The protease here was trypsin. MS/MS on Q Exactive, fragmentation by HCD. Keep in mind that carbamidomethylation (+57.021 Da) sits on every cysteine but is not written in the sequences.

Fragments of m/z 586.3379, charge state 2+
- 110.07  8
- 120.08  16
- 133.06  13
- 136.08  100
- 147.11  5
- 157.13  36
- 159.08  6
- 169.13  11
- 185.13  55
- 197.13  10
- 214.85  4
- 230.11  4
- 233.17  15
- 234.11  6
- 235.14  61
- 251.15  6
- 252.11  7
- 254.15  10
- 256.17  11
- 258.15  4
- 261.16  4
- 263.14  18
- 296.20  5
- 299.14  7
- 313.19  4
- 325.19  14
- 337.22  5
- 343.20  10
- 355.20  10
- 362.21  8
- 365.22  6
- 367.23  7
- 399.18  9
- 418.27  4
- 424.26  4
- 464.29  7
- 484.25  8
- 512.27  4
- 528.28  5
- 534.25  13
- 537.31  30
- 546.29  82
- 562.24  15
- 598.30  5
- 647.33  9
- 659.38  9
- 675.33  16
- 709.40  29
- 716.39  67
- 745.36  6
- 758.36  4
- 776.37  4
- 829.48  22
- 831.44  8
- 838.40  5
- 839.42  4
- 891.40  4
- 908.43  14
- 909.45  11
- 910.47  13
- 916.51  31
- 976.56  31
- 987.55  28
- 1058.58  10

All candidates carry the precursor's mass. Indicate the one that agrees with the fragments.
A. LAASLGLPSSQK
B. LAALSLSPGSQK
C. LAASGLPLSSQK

Candidate A. The matched b and y ions number 12 for A, 8 for B and 10 for C.

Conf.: high
Explained peaks: {"y1": 147.11, "a2": 157.13, "b2": 185.13, "internal-AAS": 230.11, "b3": 256.17, "y2-NH3": 258.15, "b4-H2O": 325.19, "b4": 343.20, "y3": 362.21, "y5-H2O": 528.28, "y5": 546.29, "y6": 659.38, "y7": 716.39, "y8": 829.48, "y9": 916.51, "y10": 987.55, "y11": 1058.58}